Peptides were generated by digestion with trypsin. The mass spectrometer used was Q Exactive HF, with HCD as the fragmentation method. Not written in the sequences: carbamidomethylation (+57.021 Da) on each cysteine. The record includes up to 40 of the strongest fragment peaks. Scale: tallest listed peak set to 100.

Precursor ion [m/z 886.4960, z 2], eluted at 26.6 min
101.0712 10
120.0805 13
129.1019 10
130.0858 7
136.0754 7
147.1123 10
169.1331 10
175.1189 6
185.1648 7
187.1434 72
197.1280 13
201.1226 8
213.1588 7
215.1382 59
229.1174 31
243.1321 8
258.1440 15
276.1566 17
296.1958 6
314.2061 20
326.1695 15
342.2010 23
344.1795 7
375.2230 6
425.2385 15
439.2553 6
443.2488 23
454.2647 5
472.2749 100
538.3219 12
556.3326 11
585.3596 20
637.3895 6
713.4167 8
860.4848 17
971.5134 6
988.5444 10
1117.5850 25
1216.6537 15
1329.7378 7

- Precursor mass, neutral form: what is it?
  1770.977 Da, found by subtracting 1.00728 from the m/z and multiplying the difference by 2.

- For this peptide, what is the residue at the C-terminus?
  Lysine, written K.

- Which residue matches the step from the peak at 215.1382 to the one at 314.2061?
  Difference 99.0679, in line with valine (V) (residue mass 99.0684).

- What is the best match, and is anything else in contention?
  TIVELVEQFQLPVEK
Match probability: 99%
Other possibilities: nothing close

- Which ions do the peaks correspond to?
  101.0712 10 immonium Q
120.0805 13 immonium F
129.1019 10 y1-18
130.0858 7 y1-17
136.0754 7 unassigned
147.1123 10 y1
169.1331 10 unassigned
175.1189 6 unassigned
185.1648 7 int(IV-28)
187.1434 72 a2
197.1280 13 b2-18
201.1226 8 int(VE-28)
213.1588 7 int(IV)
215.1382 59 b2
229.1174 31 int(VE)
243.1321 8 int(EL)
258.1440 15 y2-18
276.1566 17 y2
296.1958 6 b3-18
314.2061 20 b3
326.1695 15 int(PVE)
342.2010 23 int(IVE)
344.1795 7 unassigned
375.2230 6 y3
425.2385 15 b4-18
439.2553 6 int(LPVE)
443.2488 23 b4
454.2647 5 y4-18
472.2749 100 y4
538.3219 12 b5-18
556.3326 11 b5
585.3596 20 y5
637.3895 6 b6-18
713.4167 8 y6
860.4848 17 y7
971.5134 6 y8-17
988.5444 10 y8
1117.5850 25 y9
1216.6537 15 y10
1329.7378 7 y11